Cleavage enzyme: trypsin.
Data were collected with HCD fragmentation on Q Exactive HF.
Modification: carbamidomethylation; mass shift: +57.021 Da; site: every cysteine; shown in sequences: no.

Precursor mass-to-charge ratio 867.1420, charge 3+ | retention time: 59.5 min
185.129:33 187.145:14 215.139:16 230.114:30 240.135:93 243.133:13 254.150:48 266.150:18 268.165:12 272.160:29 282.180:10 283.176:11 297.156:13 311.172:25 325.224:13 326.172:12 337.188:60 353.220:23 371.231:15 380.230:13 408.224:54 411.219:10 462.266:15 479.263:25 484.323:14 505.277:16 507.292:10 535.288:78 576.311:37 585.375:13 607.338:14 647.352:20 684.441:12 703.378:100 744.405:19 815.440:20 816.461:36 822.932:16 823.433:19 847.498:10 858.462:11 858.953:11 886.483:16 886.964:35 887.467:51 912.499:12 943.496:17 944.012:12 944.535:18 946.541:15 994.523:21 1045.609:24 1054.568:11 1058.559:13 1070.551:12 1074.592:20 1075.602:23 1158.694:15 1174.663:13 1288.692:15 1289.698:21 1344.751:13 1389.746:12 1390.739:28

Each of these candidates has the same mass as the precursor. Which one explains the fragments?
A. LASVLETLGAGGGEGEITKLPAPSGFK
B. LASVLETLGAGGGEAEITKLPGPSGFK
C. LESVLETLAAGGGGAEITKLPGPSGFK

Candidate A. The b and y ion matches total 14 for A, 10 for B and 3 for C.

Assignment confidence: 99%
Peak assignments: 185.129 (b2), 254.150 (b3-H2O), 266.150 (internal PAP), 272.160 (b3), 282.180 (internal LPA), 353.220 (b4-H2O), 371.231 (b4), 535.288 (y5), 703.378 (y7), 816.461 (y8), 822.932 (y17²⁺), 823.433 (y17²⁺ iso1), 858.462 (y18²⁺), 886.964 (y19²⁺), 887.467 (y19²⁺ iso1), 943.496 (y20²⁺), 1045.609 (y10), 1058.559 (y22²⁺), 1158.694 (y11), 1344.751 (y13)